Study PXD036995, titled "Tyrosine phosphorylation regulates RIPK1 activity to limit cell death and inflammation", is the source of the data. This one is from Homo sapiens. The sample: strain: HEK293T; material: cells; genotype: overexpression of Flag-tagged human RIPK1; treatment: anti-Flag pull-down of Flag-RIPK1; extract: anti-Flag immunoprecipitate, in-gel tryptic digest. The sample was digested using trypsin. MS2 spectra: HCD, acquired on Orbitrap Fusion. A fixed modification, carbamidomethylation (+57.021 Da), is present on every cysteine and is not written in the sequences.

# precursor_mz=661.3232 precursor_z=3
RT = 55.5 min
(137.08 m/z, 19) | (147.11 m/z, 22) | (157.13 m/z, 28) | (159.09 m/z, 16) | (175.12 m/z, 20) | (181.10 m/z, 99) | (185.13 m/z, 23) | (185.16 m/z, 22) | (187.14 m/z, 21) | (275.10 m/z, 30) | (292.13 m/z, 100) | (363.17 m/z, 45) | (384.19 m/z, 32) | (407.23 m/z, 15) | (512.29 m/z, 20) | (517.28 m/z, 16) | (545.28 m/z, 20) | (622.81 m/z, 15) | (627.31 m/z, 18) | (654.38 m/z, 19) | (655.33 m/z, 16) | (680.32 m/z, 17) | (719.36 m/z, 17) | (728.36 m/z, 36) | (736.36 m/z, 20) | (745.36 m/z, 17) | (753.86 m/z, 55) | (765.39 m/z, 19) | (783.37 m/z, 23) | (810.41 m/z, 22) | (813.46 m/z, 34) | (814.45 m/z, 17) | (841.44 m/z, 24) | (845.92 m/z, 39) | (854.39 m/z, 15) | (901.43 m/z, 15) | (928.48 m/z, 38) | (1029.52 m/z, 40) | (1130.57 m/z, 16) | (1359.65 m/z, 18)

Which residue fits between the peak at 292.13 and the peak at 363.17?
They sit 71.04 apart, and that matches alanine (A) (residue mass 71.04).

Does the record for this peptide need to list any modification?
The answer is no.

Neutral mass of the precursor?
1980.948 Da, where the mass equals 3 times (m/z − 1.00728).

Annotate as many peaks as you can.
b2 (292.13) | y13++ (753.86) | b3 (363.17) | y9 (1029.52) | y15++ (845.92) | y8 (928.48) | y6 (728.36) | y3 (384.19) | b2-NH3 (275.10) | int. AI-CO (157.13) | y7 (841.44) | int. AI (185.13) | y14++ (810.41) | y4 (512.29) | y12 (1359.65) | y5 (627.31) | y12++ (680.32) | y10 (1130.57) | y16-NH3++ (901.43) | y11++ (622.81)

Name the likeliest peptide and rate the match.
YQAIFDNTTSLTDKHLD
Probability: 0.99

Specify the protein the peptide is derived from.
Receptor-interacting serine/threonine-protein kinase 1 (RIPK1, Q13546), residues 572 to 588.